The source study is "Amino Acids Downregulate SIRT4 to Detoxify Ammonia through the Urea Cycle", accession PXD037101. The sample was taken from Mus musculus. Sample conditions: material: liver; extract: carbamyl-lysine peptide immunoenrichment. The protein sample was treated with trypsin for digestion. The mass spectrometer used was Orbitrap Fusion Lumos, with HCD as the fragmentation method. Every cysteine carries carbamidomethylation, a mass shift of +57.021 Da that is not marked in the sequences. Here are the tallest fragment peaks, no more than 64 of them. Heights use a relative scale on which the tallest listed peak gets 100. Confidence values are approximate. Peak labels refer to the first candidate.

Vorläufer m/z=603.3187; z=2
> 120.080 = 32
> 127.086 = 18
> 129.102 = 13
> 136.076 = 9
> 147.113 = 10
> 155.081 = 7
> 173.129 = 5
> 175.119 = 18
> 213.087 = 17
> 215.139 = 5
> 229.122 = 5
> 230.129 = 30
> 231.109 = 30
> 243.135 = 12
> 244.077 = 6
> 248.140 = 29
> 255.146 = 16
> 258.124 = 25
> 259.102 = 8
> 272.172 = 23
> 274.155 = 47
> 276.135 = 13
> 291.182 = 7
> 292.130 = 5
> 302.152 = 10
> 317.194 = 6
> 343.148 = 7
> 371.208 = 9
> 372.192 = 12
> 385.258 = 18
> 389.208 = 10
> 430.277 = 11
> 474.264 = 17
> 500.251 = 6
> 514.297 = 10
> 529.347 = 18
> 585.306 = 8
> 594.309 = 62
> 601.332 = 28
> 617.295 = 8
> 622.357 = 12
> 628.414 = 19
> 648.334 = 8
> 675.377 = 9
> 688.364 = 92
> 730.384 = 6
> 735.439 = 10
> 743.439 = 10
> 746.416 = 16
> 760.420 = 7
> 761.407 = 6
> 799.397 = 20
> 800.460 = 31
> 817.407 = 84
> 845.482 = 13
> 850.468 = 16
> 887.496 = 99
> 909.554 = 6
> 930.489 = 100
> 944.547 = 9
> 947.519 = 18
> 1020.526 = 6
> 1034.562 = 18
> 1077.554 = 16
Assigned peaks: 175.12 -> y1 +R | 688.36 -> y5 | 817.41 -> y6 +E | 930.49 -> y7 +I | 1077.55 -> y8 +F | 276.14 -> b2 +QF | 389.21 -> b3 +I | 799.40 -> y6-H2O | 258.12 -> b2-H2O | 259.10 -> b2-NH3 | 371.21 -> b3-H2O | 372.19 -> b3-NH3 | 500.25 -> b4-H2O | 248.14 -> a2 | 594.31 -> parent-H2O²⁺ | 120.08 -> F immonium
Top candidate: QFIEERDLR (very low); KM[Oxidation]LQKEQER (very low)
Measured neutral mass: 1204.623 Da